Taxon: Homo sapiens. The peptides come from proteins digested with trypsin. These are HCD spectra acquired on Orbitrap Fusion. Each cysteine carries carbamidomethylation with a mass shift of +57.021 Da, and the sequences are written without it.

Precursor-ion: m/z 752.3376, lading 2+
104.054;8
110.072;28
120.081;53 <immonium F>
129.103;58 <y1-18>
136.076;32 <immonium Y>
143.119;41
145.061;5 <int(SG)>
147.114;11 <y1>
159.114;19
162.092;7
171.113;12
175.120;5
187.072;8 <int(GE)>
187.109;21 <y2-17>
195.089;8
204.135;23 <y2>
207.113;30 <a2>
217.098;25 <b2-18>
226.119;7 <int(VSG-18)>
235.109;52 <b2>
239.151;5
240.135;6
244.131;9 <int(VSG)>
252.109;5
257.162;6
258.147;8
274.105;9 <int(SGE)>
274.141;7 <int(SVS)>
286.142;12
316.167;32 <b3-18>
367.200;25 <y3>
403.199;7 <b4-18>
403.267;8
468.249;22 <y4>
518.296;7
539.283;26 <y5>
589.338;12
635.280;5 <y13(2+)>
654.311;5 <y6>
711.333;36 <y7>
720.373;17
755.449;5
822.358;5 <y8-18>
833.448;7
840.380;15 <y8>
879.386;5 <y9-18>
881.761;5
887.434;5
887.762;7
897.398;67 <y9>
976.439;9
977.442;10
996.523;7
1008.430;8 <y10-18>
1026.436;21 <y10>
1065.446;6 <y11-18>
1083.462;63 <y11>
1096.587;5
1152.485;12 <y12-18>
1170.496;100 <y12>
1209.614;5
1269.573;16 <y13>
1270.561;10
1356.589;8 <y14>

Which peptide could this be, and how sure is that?
1. FSVSGEGEGDATYGK (confidence 99%)

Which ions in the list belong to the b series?
b2.

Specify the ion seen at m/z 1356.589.
The signal at m/z 1356.589 corresponds to y14, namely the last 14 residues (SVSGEGEGDATYGK), charge 1+.